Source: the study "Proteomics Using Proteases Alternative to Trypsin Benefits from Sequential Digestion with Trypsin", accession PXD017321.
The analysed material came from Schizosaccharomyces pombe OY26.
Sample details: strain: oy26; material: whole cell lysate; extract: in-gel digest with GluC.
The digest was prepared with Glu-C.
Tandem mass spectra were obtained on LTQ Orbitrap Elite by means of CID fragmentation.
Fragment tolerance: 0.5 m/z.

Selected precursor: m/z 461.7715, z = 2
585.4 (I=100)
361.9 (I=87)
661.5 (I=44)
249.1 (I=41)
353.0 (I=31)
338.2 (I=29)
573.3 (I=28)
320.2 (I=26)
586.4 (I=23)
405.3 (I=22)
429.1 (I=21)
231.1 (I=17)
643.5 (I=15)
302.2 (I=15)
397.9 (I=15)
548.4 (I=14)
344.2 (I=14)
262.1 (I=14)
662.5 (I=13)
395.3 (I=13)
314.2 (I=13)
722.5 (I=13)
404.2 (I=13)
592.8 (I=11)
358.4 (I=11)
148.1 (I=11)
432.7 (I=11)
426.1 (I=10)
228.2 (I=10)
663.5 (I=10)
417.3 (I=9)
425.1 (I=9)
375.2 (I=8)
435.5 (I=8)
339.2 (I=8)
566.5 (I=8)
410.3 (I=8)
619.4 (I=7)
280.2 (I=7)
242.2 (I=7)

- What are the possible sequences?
  LSHPLIKD
Chance of being right: 0.99

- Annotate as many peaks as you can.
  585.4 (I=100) y5
361.9 (I=87) y6(2+)
661.5 (I=44) b6
249.1 (I=41) ?
353.0 (I=31) ?
338.2 (I=29) b3
573.3 (I=28) ?
320.2 (I=26) b3-H2O
586.4 (I=23) y5 M+1
405.3 (I=22) y7(2+)
429.1 (I=21) ?
231.1 (I=17) ?
643.5 (I=15) b6-H2O
302.2 (I=15) ?
397.9 (I=15) ?
548.4 (I=14) b5
344.2 (I=14) ?
262.1 (I=14) y2
662.5 (I=13) b6 M+1
395.3 (I=13) ?
314.2 (I=13) ?
722.5 (I=13) y6
404.2 (I=13) ?
592.8 (I=11) ?
358.4 (I=11) ?
148.1 (I=11) ?
432.7 (I=11) ?
426.1 (I=10) ?
228.2 (I=10) ?
663.5 (I=10) ?
417.3 (I=9) b4-H2O
425.1 (I=9) ?
375.2 (I=8) y3
435.5 (I=8) ?
339.2 (I=8) ?
566.5 (I=8) ?
410.3 (I=8) ?
619.4 (I=7) ?
280.2 (I=7) ?
242.2 (I=7) ?

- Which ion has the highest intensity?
  Peak m/z 585.4 -> y5: the last 5 residues (PLIKD), charge 1+.

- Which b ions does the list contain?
  b3, b5 and b6.